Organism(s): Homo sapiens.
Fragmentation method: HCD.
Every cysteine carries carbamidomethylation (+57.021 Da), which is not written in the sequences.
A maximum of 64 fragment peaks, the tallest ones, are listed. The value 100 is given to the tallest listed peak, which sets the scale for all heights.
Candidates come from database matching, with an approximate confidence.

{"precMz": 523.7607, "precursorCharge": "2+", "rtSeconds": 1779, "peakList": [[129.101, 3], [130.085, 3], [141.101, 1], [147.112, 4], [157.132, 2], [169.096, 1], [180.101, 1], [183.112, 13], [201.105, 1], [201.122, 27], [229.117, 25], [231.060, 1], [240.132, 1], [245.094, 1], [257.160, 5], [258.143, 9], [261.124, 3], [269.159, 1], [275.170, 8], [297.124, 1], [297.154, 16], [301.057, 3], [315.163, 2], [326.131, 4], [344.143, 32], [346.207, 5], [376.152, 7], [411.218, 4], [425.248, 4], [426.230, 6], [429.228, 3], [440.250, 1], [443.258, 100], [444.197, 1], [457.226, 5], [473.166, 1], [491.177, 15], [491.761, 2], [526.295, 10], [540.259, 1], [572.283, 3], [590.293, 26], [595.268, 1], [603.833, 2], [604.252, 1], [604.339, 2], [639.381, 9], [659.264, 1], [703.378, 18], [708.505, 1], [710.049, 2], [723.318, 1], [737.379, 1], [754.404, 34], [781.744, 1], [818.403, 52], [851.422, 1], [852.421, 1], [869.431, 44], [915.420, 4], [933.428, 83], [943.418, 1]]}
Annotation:
mz,ion
129.101,y1-H2O
130.085,y1-NH3
141.101,internal PA-CO
147.112,y1
169.096,internal PA
201.122,a2
229.117,b2
231.060,internal DD
245.094,internal M(ox)P
257.160,y2-H2O
258.143,y2-NH3
261.124,internal LM(ox)
275.170,y2
297.154,internal PAQ
326.131,b3-H2O
344.143,b3
346.207,y3
376.152,internal DLM(ox)
425.248,y4-H2O
426.230,y4-NH3
429.228,a4
443.258,y4
457.226,b4
491.177,internal DDLM(ox)
491.761,prec-CH4SO^2+
526.295,y5-CH4SO
540.259,b5-CH4SO
590.293,y5
639.381,y6-CH4SO
703.378,y6
754.404,y7-CH4SO
818.403,y7
869.431,y8-CH4SO
915.420,y8-H2O
933.428,y8
Possible sequences:
- IDDLM(ox)PAQK (confident, 99%)
Precursor mass error: -4.3 ppm
Cleavages seen: 8 of 8
Species: Homo sapiens
Neutral mass: 1045.507 Da
Residues the ladder does not order: none